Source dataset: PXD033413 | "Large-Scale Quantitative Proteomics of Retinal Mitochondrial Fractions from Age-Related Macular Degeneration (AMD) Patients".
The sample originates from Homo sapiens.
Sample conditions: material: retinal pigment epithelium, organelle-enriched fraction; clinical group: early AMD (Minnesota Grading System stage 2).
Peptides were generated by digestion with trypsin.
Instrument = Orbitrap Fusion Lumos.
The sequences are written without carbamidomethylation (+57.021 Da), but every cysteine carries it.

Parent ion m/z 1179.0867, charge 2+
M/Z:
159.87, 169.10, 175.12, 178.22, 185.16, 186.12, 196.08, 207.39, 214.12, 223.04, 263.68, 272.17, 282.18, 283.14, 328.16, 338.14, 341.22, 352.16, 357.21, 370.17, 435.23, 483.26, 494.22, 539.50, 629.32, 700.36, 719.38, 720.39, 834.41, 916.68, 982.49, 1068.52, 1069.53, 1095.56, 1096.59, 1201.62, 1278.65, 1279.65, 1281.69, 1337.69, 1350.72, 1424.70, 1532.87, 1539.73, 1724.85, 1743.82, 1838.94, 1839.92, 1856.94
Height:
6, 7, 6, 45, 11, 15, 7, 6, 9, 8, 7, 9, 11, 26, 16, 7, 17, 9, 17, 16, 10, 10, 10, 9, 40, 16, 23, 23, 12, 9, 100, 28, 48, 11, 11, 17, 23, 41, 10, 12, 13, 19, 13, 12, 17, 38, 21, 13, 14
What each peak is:
mz,ion
175.12,y1 +R
629.32,y5
700.36,y6 +A
982.49,y9 +PAN
1095.56,y10 +L
1337.69,y12 +NQ
1424.70,y13 +S
1539.73,y14 +D
1743.82,y16 +GF
1856.94,y17 +L
214.12,b2 +NV
1838.94,y17-H2O
1839.92,y17-NH3
283.14,b3-H2O
370.17,b4-H2O
483.26,b5-H2O
186.12,a2
169.10,int(PA)
Likeliest peptide: NVSSILGFDSNQLPANAPIEDR [0.99]
Mods: none
Molecular formula: C101H161N29O36
Calculated monoisotopic mass: 2356.1659 Da
Error: -3.0 ppm
Share of listed intensity explained: 44%
Cleavages seen: 11 of 21
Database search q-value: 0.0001
Protein: [Pyruvate dehydrogenase [acetyl-transferring]]-phosphatase 1, mitochondrial (PDP1, Q9P0J1)
Organism: Homo sapiens
Stretches of unproven order: N1-V2, S3-I5, G7-F8, N11-Q12, P14-N16, P18-D21
Further peaks fit a co-eluting peptide: VIQAQTAFSANPANPAILSEASAPIPHDGNLYPR/3 at m/z 1177.60, with b3 341.22, y6 719.38, y7 834.41, y9 1068.52, y11 1278.65